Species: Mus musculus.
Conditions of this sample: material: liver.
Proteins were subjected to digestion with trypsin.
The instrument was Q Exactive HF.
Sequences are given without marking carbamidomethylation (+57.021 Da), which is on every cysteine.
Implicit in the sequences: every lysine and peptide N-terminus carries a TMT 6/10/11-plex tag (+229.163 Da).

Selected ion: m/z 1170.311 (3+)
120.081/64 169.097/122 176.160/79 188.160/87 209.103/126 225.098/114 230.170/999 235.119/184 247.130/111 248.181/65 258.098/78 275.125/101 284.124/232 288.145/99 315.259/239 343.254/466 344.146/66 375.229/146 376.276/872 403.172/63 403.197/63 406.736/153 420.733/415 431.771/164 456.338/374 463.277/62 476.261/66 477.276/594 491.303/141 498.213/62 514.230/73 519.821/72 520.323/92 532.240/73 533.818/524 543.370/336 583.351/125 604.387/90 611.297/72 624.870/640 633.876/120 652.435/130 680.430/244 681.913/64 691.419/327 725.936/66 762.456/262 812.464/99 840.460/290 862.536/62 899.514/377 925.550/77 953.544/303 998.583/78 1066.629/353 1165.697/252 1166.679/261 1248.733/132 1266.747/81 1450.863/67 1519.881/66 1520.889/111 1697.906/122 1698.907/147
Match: LLSHCLLVTLASHHPADFTPAVHASLDK (confidence 0.99)
Elemental formula: C153[13C]8H256N40[15N]2O43S | Intensity explained: 88% | Bond coverage: 19 of 27 | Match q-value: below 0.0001 | Order not shown by the fragments: L10-A11, S12-H14, P15-T19, P20-A21
Explained peaks:
m/z 120.081: F immonium
m/z 169.097: internal PA
m/z 209.103: internal HA
m/z 225.098: internal SH
m/z 230.170: intact tag
m/z 235.119: internal HP
m/z 247.130: internal HH-CO
m/z 275.125: internal HH
m/z 284.124: internal PAD
m/z 315.259: a1
m/z 343.254: b1
m/z 376.276: y1
m/z 420.733: b5^2
m/z 456.338: b2
m/z 476.261: internal PAVHA
m/z 477.276: b6^2
m/z 491.303: y2
m/z 498.213: internal LSHC
m/z 532.240: internal PADFT
m/z 533.818: b7^2
m/z 543.370: b3
m/z 583.351: b8^2
m/z 604.387: y3
m/z 624.870: b9-H2O^2
m/z 633.876: b9^2
m/z 652.435: a4
m/z 680.430: b4
m/z 691.419: y4
m/z 725.936: b11^2
m/z 762.456: y5
m/z 812.464: a5
m/z 840.460: b5
m/z 899.514: y6
m/z 925.550: a6
m/z 953.544: b6
m/z 998.583: y7
m/z 1066.629: b7
m/z 1165.697: b8
m/z 1166.679: y9
m/z 1248.733: b9-H2O
m/z 1266.747: b9
m/z 1450.863: b11
m/z 1519.881: b12-H2O
m/z 1520.889: b12-H2O 13C
m/z 1697.906: y14
m/z 1698.907: y14 13C